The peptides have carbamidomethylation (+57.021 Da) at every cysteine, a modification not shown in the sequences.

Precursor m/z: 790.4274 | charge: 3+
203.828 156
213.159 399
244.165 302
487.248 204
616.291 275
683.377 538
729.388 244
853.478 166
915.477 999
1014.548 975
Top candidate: ARAVGIDLGTTNSVVSVLEGGEPK (prob. 0.90)
Modifications: none; Formula: C101H173N29O36; Cleavages seen: 8 of 23
Labelled peaks:
ion	m/z
VL internal	213.16
y2	244.17
y5	487.25
y6	616.29
b7	683.38
y7	729.39
b9	853.48
y9	915.48
y10	1014.55

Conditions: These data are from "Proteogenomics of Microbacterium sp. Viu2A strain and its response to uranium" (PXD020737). The biological material was derived from Microbacterium sp. For digestion, trypsin was used. Acquisition was done on Q Exactive HF.